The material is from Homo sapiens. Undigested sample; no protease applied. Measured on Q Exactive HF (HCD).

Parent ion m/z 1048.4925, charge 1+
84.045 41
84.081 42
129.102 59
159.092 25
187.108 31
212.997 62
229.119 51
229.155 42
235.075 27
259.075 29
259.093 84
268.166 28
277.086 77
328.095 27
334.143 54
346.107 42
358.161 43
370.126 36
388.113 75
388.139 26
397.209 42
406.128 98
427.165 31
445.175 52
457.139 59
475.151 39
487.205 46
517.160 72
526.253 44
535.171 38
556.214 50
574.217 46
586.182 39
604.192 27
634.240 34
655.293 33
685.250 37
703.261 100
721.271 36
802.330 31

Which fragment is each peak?
- 229.16: y2 +PL
- 229.12: b2 +VE
- 358.16: b3 +E
- 487.21: b4 +E
- 634.24: b5 +M[Oxidation]
- 721.27: b6 +S
- 703.26: b6-H2O
- 802.33: b7-H2O
- 334.14: M[Oxidation]SV internal
- 406.13: EEM[Oxidation] internal
- 535.17: EEEM[Oxidation] internal
- 84.05: immonium E-H2O

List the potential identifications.
VEEEM[Oxidation]SVPL
Match confidence: very strong

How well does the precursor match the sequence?
Theoretical m/z 1048.4867; mass error +5.5 ppm.

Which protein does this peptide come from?
NADH dehydrogenase [ubiquinone] flavoprotein 1, mitochondrial (NDUFV1, P49821), residues 288 to 296.

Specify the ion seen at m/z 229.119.
The peak at m/z 229.119 is assigned to b2, which represents the first 2 residues (VE), charge 1+.